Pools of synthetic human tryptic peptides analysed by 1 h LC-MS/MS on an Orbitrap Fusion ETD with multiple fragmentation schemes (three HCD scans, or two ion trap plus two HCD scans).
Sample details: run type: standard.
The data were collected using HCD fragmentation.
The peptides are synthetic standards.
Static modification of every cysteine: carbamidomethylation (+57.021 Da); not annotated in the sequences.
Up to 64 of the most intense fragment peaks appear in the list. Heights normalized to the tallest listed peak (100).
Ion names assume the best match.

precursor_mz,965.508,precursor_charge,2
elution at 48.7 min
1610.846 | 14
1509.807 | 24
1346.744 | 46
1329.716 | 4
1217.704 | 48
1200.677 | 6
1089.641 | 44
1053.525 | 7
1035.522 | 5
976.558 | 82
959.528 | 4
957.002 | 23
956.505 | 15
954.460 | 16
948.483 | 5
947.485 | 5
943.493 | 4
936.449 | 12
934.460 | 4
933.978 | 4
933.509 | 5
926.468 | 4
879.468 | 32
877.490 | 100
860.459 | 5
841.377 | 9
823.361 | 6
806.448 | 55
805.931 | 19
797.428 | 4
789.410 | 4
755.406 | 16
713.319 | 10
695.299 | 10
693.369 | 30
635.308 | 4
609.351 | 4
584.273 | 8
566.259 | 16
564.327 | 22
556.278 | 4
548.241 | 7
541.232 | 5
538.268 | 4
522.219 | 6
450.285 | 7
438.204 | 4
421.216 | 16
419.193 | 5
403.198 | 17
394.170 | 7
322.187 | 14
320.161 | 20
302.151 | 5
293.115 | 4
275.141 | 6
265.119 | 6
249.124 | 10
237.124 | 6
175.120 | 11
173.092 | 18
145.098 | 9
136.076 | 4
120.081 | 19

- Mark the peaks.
  175.120 y_1
322.187 y_2
450.285 y_3
564.327 y_4
693.369 y_5
806.448 y_6
877.490 y_7
976.558 y_8
1089.641 y_9
1217.704 y_10
609.351 y_10++
1346.744 y_11
1509.807 y_12
755.406 y_12++
1610.846 y_13
805.931 y_13++
879.468 y_14++
173.092 b_2
320.161 b_3
584.273 b_5
713.319 b_6
841.377 b_7
954.460 b_8
1053.525 b_9
860.459 y_7-NH3
959.528 y_8-NH3
1200.677 y_10-NH3
1329.716 y_11-NH3
797.428 y_13-NH3++
302.151 b_3-H2O
403.198 b_4-H2O
566.259 b_5-H2O
695.299 b_6-H2O
823.361 b_7-H2O
936.449 b_8-H2O
1035.522 b_9-H2O
145.098 a_2
556.278 a_5
926.468 a_8
956.505 parent-H2O++
957.002 parent-NH3++
237.124 internal TY-CO
249.124 internal FT
265.119 internal TY
293.115 internal YE
522.219 internal TYEQ
541.232 internal FTYE
120.081 immonium F
136.076 immonium Y

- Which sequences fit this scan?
  TAFTYEQLVALENKFR, probability 0.99

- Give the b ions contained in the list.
  b2, b3, b5, b6, b7, b8 and b9.

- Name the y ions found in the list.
  y1, y2, y3, y4, y5, y6, y7, y8, y9, y10, y11, y12, y13 and y14.

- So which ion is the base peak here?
  For m/z 877.490, the assignment is y_7: the last 7 residues (ALENKFR), charge 1+.

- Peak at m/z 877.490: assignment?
  The ion observed at m/z 877.490 is y_7. It represents the last 7 residues (ALENKFR), charge 1+.